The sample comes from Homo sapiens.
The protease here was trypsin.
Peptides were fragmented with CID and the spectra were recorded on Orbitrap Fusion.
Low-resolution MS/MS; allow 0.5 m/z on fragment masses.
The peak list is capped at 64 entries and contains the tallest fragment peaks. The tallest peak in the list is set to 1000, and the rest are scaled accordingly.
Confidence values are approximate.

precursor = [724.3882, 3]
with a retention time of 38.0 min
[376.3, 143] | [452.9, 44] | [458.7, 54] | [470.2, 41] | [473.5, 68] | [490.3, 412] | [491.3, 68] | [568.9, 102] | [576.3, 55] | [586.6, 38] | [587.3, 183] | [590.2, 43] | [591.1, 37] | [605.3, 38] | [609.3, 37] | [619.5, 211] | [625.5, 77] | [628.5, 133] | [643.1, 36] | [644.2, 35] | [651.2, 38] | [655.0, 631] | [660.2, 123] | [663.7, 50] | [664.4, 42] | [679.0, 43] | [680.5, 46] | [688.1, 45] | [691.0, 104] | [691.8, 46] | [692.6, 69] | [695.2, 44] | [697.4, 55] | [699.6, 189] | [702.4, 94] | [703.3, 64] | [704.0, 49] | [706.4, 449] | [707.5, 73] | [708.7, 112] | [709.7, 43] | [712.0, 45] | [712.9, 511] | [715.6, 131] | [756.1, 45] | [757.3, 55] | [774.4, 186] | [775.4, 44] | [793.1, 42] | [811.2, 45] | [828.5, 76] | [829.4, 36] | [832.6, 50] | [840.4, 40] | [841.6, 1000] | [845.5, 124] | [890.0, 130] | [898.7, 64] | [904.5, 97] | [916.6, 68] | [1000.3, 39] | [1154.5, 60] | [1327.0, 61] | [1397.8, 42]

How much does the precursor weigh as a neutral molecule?
That works out to 2170.143 Da: (m/z − 1.00728) × 3.

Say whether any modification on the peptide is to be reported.
Modified: yes (a TMT 6/10/11-plex tag on the N-terminus, acetylation on K14 and a TMT 6/10/11-plex tag on K16).

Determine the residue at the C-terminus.
The residue is lysine (K).

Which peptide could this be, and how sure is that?
(tmt)-TGQAPGYSYTAANK(ac)NK(tmt) [confident, 99%]

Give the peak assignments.
  841.6 b14++
  655.0 b11-H2O++
  490.3 y2
  619.5 b10-H2O++
  699.6 b12++
  774.4 y4
  587.3 b4
  376.3 y1
  628.5 b10++
  845.5 y5
  660.2 y3
  568.9 b9-H2O++
  904.5 b7
  916.6 y6
  491.3 y2 isotope
  1154.5 b9
  775.4 y4 isotope
  793.1 y12++
  1397.8 b12

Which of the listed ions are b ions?
b4, b7, b9, b10, b12 and b14.

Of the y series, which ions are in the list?
y1, y2, y3, y4, y5, y6 and y12.

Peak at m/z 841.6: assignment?
The peak at m/z 841.6 comes from b14++, that is, the first 14 residues (TGQAPGYSYTAANK), charge 2+.

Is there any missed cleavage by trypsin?
None.